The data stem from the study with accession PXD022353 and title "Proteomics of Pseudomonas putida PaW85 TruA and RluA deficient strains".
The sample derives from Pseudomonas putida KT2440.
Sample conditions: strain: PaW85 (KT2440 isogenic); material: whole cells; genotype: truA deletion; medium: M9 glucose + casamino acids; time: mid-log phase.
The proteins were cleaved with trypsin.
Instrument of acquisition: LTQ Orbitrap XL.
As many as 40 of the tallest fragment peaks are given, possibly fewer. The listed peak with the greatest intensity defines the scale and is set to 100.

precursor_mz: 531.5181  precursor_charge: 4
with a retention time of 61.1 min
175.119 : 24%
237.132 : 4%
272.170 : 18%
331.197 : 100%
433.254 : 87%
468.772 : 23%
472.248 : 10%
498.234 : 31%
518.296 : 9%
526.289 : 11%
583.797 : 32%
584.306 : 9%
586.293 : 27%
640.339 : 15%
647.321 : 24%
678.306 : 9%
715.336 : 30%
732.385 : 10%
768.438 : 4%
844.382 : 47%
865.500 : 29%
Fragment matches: y1 (175.119) | y8 (865.500) | y8 2+ (433.254) | y9 2+ (468.772) | y10 2+ (526.289) | y11 2+ (583.797) | y12 2+ (640.339) | b4 (472.248) | b5 (586.293) | b6 (715.336) | b7 (844.382) | b12 2+ (678.306)
Ranked matches: {"RLSDNEELDDAPASAHVKR": "near certain"}
Modified residues: none
Molecular formula: C87H143N29O33
Theoretical neutral mass: 2122.0403 Da
Error: +1.4 ppm
Explained intensity: 62%
Protein: Dyp-type peroxidase family protein (PP_3248, Q88HV5)
Protein's organism: Pseudomonas putida
Observed mass: 2122.043 Da
Order not shown by the fragments: R1-D4, A13-K18